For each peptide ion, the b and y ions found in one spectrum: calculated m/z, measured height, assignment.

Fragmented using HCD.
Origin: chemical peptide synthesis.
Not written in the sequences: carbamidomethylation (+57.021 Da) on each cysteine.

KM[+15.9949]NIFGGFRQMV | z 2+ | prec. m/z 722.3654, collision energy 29
118.09 21% y1+
249.13 5% y2+
276.14 11% b2+
390.18 5% b3+
503.26 16% b4+
533.29 11% y4+
534.28 7% b9++
598.31 7% b10++
650.33 12% b5+
663.83 21% b11++
737.38 14% y6+
794.40 56% y7+
941.47 100% y8+
1054.55 17% y9+
1168.59 39% y10+
1315.63 10% y11+

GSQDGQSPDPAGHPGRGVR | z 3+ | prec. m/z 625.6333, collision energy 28
145.06 4% b2+
175.12 1% y1+
273.12 3% b3+
321.20 5% y6++
331.21 1% y3+
388.15 12% b4+
389.73 1% y7++
418.24 2% y8++
445.17 4% b5+
502.28 100% y10++
559.79 3% y11++
573.23 5% b6+
608.32 81% y12++
641.38 1% y6+
651.84 89% y13++
660.26 5% b7+
715.87 21% y14++
744.38 60% y15++
801.89 70% y16++
865.92 5% y17++
872.34 2% b9+
1003.55 1% y10+
1234.51 1% b13+

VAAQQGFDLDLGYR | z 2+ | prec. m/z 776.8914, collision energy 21
171.11 25% b2+
175.12 11% y1+
242.15 16% b3+
338.18 7% y2+
370.21 40% b4+
395.20 33% y3+
498.27 47% b5+
499.75 1% y8++
508.29 26% y4+
528.26 1% y9++
555.29 10% b6+
592.29 14% y10++
623.31 27% y5+
656.32 42% y11++
691.84 75% y12++
702.36 12% b7+
727.36 17% y13++
736.40 19% y6+
817.38 9% b8+
851.43 38% y7+
930.47 7% b9+
998.49 23% y8+
1045.49 10% b10+
1055.52 100% y9+
1158.58 8% b11+
1183.57 52% y10+
1215.60 2% b12+
1311.63 6% y11+
1378.66 3% b13+
1382.67 7% y12+
1453.71 1% y13+

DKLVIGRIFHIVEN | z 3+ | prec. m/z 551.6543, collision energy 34
133.06 40% y1+
244.13 19% b2+
262.10 16% y2+
357.21 13% b3+
361.17 7% y3+
391.75 1% b7++
448.29 1% b8++
456.28 5% b4+
474.26 1% y4+
521.82 3% b9++
542.80 1% y9++
569.37 2% b5+
590.35 100% b10++
599.34 4% y10++
611.31 3% y5+
646.90 30% b11++
648.87 9% y11++
696.43 12% b12++
705.42 11% y12++
758.38 1% y6+
760.95 4% b13++
782.49 1% b7+
895.57 1% b8+
1042.64 3% b9+
1084.59 1% y9+
1179.70 2% b10+
1197.67 1% y10+

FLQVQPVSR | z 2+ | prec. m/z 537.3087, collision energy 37
175.12 15% y1+
229.64 4% y4++
261.16 25% b2+
262.15 12% y2+
361.22 5% y3+
389.22 27% b3+
407.23 1% y7++
458.27 100% y4+
488.29 3% b4+
586.33 55% y5+
685.40 90% y6+
813.46 87% y7+
926.54 7% y8+

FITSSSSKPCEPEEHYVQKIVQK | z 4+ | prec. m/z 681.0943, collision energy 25
147.11 1% y1+
261.16 18% b2+
275.17 1% y2+
362.21 3% b3+
374.24 1% y3+
571.84 1% y9++
628.65 1% y15+++
636.36 2% y10++
671.35 1% y16+++
729.37 5% y18+++
749.41 3% y12++
758.38 11% y19+++
787.39 16% y20+++
816.40 1% b21+++
821.07 100% y21+++
842.55 1% y7+
858.77 3% y22+++
859.09 5% b22+++
942.47 6% y15++

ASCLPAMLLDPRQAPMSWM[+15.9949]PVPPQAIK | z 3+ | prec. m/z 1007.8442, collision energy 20
147.11 5% y1+
319.11 70% b3+
432.19 57% b4+
498.78 9% y9++
529.24 6% b5+
591.82 4% y10++
600.28 9% b6+
653.40 36% y6+
731.32 13% b7+
749.38 14% y13++
762.89 7% b14++
844.41 16% b8+
849.52 41% y8+
957.49 15% b9+
975.51 89% y17++
1033.02 25% y18++
1072.52 16% b10+
1087.01 8% b19++
1089.56 21% y19++
1146.11 21% y20++
1211.63 5% y21++
1233.59 6% b22++
1247.14 4% y22++
1295.67 100% y23++
1524.77 7% b14+

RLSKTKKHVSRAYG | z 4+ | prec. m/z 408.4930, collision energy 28
270.19 18% b2+
326.67 16% y6++
327.21 17% b8+++
357.22 20% b3+
360.23 30% b9+++
382.88 32% y10+++
395.20 26% y7++
421.78 17% b7++
459.25 19% y8++
485.32 37% b4+
490.31 24% b8++
523.30 23% y9++
553.27 100% y5+
573.82 34% y10++
652.34 41% y6+
714.46 11% b6+
789.40 17% y7+

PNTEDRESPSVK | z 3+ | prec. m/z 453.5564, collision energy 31
147.11 31% y1+
212.10 18% b2+
246.18 6% y2+
313.15 4% b3+
333.21 2% y3+
401.72 8% y7++
421.69 2% b7++
430.27 6% y4+
459.24 14% y8++
465.20 7% b8++
513.73 3% b9++
517.30 2% y5+
523.76 8% y9++
557.24 12% b10++
574.28 51% y10++
606.78 2% b11++
631.30 100% y11++
929.40 4% b8+
1113.48 4% b10+

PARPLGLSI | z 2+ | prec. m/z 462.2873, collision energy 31
132.10 46% y1+
169.10 3% b2+
219.13 82% y2+
268.17 5% b5++
296.68 11% b6++
325.20 22% b3+
353.22 12% b7++
396.74 17% b8++
422.25 1% b4+
535.34 9% b5+
592.36 84% b6+
599.38 2% y6+
705.44 100% b7+
755.48 6% y7+
792.47 41% b8+
826.51 15% y8+

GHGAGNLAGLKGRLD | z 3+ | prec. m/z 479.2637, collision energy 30
134.04 13% y1+
195.09 52% b2+
252.11 5% b3+
294.68 6% y5++
304.15 3% b7++
323.15 3% b4+
379.73 12% y7++
403.23 3% y3+
415.25 7% y8++
460.25 41% y4+
471.79 3% y9++
494.21 13% b6+
528.81 3% y10++
557.32 11% y11++
588.35 21% y5+
592.84 12% y12++
607.29 14% b7+
621.35 100% y13++
678.33 3% b8+
701.43 3% y6+
735.35 7% b9+
758.45 39% y7+
829.49 23% y8+